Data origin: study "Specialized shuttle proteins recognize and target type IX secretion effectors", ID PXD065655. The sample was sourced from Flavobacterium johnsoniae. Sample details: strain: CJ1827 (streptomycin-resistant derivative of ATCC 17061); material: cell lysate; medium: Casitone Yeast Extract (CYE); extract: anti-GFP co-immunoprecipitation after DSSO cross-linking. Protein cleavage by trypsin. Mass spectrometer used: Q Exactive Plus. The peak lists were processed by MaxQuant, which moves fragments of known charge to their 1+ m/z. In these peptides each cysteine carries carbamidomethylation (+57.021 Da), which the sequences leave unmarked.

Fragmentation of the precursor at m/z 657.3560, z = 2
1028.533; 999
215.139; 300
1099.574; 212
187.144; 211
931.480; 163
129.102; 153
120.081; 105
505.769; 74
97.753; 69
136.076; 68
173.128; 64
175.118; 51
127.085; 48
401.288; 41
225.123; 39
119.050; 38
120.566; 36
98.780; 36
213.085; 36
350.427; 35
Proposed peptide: TLAPGTQEDLIR [90%]
PTMs: none | Calculated mass: 1312.6987 Da | Share of listed intensity explained: 74% | Bonds covered: 5 of 11 | Precursor neutral mass: 1312.697 Da | Order not fixed by the main ion series: T1-L2, G5-D9
Labelled peaks:
m/z 175.118: y1
m/z 401.288: y3
m/z 931.480: y8
m/z 1028.533: y9
m/z 1099.574: y10
m/z 215.139: b2
m/z 505.769: y9-H2O++
m/z 187.144: a2